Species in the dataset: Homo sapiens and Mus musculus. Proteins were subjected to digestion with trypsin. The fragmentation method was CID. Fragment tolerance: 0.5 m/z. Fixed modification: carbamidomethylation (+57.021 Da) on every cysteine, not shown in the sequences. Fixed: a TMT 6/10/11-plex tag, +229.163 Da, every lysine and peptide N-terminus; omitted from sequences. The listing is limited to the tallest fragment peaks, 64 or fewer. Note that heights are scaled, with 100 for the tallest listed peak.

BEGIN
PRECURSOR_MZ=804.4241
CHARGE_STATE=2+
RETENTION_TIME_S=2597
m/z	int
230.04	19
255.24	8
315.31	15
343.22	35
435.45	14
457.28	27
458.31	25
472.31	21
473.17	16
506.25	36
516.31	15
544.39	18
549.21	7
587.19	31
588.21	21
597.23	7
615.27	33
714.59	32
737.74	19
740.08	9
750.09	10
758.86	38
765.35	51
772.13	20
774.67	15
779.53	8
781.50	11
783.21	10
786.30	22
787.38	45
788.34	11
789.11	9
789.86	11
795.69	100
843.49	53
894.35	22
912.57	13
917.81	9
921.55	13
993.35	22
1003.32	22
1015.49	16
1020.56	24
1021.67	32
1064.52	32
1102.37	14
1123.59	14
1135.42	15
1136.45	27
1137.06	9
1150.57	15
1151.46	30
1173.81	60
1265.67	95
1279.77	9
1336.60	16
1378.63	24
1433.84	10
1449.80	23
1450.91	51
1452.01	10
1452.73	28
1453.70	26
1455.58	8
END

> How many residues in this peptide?
Its length is 12 residues.

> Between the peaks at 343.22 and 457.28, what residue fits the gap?
A gap of 114.06 fits asparagine (N), residue mass 114.04.

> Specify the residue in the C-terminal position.
Arginine, symbol R.

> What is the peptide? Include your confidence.
LNSAVECVAYPR
ID confidence: confident, 99%
Lower-ranked matches: -

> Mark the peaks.
m/z 315.31: a1
m/z 343.22: b1
m/z 435.45: y3
m/z 457.28: b2
m/z 506.25: y4
m/z 516.31: a3
m/z 544.39: b3
m/z 597.23: b4-H2O
m/z 615.27: b4
m/z 714.59: b5
m/z 765.35: y6
m/z 795.69: parent-H2O 2+
m/z 843.49: b6
m/z 894.35: y7
m/z 993.35: y8
m/z 1003.32: b7
m/z 1064.52: y9
m/z 1102.37: b8
m/z 1151.46: y10
m/z 1173.81: b9
m/z 1265.67: y11
m/z 1336.60: b10
m/z 1433.84: b11

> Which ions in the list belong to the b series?
b1, b2, b3, b4, b5, b6, b7, b8, b9, b10 and b11.

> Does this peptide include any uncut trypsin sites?
None present.

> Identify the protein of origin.
Adenylyltransferase and sulfurtransferase MOCS3 (Mocs3, A2BDX3, Mus musculus), residues 148 to 159.